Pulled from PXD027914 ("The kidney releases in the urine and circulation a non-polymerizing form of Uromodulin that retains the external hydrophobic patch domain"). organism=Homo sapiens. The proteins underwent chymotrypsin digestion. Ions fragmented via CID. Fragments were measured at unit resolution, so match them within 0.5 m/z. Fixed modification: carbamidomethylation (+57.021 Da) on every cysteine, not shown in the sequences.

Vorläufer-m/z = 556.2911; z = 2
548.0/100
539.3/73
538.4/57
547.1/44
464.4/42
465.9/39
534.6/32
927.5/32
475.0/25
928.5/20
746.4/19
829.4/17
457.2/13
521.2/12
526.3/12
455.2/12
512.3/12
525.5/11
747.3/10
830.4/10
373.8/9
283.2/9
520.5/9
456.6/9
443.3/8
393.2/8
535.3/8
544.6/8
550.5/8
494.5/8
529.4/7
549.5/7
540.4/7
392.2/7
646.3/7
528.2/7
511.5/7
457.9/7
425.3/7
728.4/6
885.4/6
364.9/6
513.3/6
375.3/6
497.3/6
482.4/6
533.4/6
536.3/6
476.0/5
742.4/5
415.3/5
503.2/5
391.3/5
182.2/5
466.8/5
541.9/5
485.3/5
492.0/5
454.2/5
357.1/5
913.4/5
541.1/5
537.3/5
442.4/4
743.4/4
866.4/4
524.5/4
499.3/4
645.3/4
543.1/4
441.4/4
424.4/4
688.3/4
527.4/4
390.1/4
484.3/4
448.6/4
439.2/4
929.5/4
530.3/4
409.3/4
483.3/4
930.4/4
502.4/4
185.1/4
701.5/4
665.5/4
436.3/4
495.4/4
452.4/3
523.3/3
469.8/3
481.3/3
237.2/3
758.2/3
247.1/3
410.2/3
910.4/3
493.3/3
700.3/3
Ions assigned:
y1 182.2
b2 185.1
y2 283.2
y8-H2O^2+ 455.2
y8^2+ 464.4
b9^2+ 465.9
y4 499.3
y9^2+ 521.2
b5 526.3
b5 13C 527.4
parent-H2O^2+ 547.1
b7 700.3
y6 742.4
b8 829.4
b8 13C 830.4
b9-NH3 913.4
y8 927.5
y8 13C 928.5
Proposed sequence: AIGKRSSETY
Confidence: near certain, 99%
PTMs: none
Formula: C47H78N14O17
Calculated mass: 1110.5669 Da
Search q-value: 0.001
From protein: Fibroleukin (FGL2, Q14314)
Position in protein: 218-227
Species: Homo sapiens
Observed mass: 1110.568 Da
Order not fixed by the main ion series: G3-K4